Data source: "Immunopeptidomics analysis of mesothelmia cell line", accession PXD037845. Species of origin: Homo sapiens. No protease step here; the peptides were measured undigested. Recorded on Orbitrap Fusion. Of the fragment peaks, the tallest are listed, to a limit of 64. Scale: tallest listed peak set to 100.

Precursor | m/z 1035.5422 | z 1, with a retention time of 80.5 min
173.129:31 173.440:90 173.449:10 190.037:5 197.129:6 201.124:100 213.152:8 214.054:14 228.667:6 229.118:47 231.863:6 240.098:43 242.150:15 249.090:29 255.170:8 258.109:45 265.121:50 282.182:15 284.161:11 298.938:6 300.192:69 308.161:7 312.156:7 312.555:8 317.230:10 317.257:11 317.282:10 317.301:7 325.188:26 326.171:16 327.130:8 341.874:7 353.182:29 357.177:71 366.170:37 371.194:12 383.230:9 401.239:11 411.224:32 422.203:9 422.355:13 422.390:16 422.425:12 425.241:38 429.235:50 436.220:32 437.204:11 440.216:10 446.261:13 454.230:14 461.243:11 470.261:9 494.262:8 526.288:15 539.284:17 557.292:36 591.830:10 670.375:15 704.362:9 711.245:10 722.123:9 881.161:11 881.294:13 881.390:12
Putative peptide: SLVEQLTM[Oxidation]V [near certain]
Mods: oxidation on M8
Calculated mass: 1034.5318 Da
Mass error: +3.0 ppm
Bond coverage: 6 of 8
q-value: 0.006
Protein match: Mediator of RNA polymerase II transcription subunit 24 (MED24, O75448)
Protein positions: 262-270
Taxon: Homo sapiens
Order not shown by the fragments: S1-L2, M8-V9
Marked peaks: y2 265.121; y3 366.170; b2 201.124; b3 300.192; b4 429.235; b5 557.292; b6 670.375; y4-H2O 461.243; b4-H2O 411.224; b5-H2O 539.284; a2 173.129; a4 401.239; internal-EQL-H2O 353.182; internal-VEQ 357.177; internal-EQL 371.194; internal-LVEQ 470.261